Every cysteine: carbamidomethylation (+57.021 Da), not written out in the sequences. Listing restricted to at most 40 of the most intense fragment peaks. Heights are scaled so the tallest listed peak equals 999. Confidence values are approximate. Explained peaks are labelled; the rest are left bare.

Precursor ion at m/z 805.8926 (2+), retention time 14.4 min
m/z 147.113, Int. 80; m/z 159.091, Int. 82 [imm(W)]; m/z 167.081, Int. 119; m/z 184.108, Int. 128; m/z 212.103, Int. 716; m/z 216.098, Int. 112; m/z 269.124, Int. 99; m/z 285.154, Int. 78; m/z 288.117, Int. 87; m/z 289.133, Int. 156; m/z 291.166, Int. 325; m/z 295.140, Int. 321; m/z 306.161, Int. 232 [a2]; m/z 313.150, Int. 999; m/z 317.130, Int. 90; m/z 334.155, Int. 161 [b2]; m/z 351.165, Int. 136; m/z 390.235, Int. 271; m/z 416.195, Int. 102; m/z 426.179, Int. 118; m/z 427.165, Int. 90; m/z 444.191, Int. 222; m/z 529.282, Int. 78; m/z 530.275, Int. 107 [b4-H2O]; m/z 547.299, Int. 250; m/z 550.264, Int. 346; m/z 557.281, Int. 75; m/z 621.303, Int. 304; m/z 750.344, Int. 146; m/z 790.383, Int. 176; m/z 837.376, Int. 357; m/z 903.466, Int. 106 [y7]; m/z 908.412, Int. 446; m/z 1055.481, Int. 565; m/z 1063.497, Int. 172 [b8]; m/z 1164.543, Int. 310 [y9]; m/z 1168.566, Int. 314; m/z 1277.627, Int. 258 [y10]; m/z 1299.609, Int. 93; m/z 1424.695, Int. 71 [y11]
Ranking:
- WFITCVQQPEFR	90%
Molecular formula: C75H107N19O19S | Calculated mass: 1609.7711 Da | Explained intensity: 17% | Bonds covered: 5 of 11 | Observed mass: 1609.771 Da

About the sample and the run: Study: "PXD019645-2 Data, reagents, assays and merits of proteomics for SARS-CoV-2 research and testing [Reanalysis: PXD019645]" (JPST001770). Enzyme: trypsin. Run on Orbitrap Fusion Lumos.